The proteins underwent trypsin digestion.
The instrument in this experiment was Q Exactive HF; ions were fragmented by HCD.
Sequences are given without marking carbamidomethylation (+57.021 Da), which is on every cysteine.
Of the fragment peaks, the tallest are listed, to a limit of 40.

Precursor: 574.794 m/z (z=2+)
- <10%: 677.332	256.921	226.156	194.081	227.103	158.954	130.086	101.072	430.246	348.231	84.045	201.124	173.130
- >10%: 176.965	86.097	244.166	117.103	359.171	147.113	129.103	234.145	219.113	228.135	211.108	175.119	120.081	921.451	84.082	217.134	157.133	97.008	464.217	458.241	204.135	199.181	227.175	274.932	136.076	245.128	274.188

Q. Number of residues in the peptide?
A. 10 residues.

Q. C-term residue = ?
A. Residue: lysine (K).

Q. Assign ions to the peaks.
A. [(147.113, "y1"), (204.135, "y2"), (464.217, "y4"), (677.332, "y6"), (921.451, "y8"), (228.135, "b2"), (129.103, "y1-H2O"), (130.086, "y1-NH3"), (211.108, "b2-NH3"), (84.045, "imm(E-H2O)"), (84.082, "imm(K-NH3)"), (101.072, "imm(Q)"), (120.081, "imm(F)")]

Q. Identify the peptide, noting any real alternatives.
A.
  VQPFNVMEGK: near certain

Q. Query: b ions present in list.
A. b2.